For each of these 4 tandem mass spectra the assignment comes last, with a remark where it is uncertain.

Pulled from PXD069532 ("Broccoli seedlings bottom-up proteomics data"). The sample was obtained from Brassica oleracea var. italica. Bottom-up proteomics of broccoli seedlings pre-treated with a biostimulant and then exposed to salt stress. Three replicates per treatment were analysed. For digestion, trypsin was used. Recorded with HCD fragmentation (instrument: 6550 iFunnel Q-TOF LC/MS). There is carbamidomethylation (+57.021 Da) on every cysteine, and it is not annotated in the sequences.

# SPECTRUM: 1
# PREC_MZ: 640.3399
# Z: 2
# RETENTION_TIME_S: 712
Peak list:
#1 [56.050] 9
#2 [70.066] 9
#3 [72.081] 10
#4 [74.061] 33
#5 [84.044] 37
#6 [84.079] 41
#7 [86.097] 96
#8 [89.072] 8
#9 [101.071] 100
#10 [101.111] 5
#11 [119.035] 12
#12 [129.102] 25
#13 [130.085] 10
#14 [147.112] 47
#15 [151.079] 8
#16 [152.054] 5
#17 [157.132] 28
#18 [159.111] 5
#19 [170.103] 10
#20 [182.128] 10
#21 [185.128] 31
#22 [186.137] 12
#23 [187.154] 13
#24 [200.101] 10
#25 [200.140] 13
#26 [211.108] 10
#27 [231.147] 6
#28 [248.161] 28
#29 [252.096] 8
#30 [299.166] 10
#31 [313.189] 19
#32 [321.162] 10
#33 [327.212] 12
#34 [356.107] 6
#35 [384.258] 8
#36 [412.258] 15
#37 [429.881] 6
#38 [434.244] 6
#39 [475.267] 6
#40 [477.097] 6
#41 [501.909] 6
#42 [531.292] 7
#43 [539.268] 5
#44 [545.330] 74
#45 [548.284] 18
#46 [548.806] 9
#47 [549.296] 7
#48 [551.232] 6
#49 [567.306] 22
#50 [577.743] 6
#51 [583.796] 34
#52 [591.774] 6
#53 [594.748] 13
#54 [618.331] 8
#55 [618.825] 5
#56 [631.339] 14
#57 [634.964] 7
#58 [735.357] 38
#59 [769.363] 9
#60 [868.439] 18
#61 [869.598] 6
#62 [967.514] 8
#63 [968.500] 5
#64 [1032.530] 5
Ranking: {"LAQVVSDPSLTK with a sodium ion in place of a proton (+21.982 Da) (unlocalised)": "very likely, 90%"}
What each peak is: {"imm. P": 70.066, "imm. V": 72.081, "imm. T": 74.061, "imm. Q-NH3": 84.044, "imm. L/I": 86.097, "imm. Q": 101.071, "y_1-H2O": 129.102, "y_1-NH3": 130.085, "y_1": 147.112, "a_2": 157.132, "b_2": 185.128, "int AQ": 200.101, "y_2": 248.161, "b_3": 313.189, "a_4": 384.258, "b_4": 412.258, "y_5": 545.330, "y_10^2+": 548.284, "y_11^2+": 583.796, "p-H2O^2+": 631.339, "b_7": 735.357, "y_7": 769.363, "y_8": 868.439, "y_9": 967.514, "b_10": 1032.530}

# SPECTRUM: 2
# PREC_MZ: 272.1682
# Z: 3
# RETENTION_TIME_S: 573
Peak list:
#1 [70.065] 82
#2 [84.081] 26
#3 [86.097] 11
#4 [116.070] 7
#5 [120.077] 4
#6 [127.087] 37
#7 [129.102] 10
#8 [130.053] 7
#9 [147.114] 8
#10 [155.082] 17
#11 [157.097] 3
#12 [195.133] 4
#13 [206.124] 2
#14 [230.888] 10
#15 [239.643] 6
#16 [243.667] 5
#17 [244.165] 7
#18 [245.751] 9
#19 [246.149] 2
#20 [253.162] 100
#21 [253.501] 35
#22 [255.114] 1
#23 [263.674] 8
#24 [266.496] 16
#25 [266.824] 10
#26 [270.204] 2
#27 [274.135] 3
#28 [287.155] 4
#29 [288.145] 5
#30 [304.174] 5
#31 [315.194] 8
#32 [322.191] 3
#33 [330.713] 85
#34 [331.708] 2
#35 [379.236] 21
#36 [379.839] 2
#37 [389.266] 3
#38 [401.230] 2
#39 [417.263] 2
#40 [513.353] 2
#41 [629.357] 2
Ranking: {"GPFRIPK": "very likely, 90%"}
Calculated monoisotopic mass: 813.4861 Da | Precursor error: -4.1 ppm
What each peak is: {"imm. P": 70.065, "imm. K-NH3": 84.081, "imm. L/I": 86.097, "a_2": 127.087, "y_1-H2O": 129.102, "y_1": 147.114, "b_2": 155.082, "y_2": 244.165, "y_6^3+": 253.162, "p-NH3^3+": 266.496, "y_5^2+": 330.713, "y_6^2+": 379.236, "int PFR": 401.230, "int FRI": 417.263, "y_4": 513.353}

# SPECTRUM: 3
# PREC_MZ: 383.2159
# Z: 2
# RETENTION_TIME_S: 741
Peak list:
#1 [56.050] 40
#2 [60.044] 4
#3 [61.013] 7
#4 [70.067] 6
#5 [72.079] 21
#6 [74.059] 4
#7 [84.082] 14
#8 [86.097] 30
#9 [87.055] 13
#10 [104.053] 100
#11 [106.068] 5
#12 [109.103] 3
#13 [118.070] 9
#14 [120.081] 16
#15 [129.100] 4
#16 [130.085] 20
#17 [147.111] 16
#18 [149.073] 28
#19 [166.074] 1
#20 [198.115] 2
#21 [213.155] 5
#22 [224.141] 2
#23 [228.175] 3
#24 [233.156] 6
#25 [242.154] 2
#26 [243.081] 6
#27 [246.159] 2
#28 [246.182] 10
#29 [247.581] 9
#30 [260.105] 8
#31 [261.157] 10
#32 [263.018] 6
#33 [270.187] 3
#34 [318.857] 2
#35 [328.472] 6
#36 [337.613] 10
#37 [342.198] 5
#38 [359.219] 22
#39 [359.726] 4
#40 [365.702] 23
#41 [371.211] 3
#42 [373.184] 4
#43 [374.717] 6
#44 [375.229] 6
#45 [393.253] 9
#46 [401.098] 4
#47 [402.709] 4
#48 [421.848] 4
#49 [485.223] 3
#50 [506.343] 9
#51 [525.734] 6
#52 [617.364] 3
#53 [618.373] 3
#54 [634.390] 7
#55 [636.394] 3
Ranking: not identified

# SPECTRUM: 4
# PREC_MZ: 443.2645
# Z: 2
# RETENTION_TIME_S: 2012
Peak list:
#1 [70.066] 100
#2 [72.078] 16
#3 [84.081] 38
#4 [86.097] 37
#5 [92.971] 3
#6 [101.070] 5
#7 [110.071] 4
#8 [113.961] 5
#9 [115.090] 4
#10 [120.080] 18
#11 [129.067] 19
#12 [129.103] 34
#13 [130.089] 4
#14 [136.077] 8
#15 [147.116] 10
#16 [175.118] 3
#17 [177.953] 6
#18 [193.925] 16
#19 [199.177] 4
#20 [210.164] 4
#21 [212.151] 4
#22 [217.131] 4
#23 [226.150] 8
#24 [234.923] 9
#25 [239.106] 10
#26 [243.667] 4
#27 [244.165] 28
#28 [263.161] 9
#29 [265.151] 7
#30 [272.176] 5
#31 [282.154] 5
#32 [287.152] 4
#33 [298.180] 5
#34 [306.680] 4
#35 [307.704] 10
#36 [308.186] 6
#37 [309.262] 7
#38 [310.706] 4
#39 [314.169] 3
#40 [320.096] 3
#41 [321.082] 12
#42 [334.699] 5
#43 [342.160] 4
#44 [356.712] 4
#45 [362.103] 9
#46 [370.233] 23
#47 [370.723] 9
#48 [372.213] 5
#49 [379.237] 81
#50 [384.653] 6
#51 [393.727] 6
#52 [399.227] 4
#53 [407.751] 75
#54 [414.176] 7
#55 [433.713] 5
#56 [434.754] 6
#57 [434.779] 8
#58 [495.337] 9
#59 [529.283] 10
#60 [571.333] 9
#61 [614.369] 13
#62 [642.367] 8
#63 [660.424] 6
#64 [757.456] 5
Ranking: {"AGPFRIPK": "very likely, 95%"}
Calculated monoisotopic mass: 884.5232 Da | Precursor error: -9.9 ppm
What each peak is: {"imm. P": 70.066, "imm. K-NH3": 84.081, "imm. L/I": 86.097, "a_2": 101.070, "imm. F": 120.080, "b_2": 129.067, "y_1-H2O": 129.103, "y_1-NH3": 130.089, "y_2": 244.165, "b_5^2+": 265.151, "y_6-NH3^2+": 370.723, "y_6^2+": 379.237, "y_7^2+": 407.751, "p-NH3^2+": 434.754, "y_4-H2O": 495.337, "b_5": 529.283, "b_6": 642.367, "y_5": 660.424}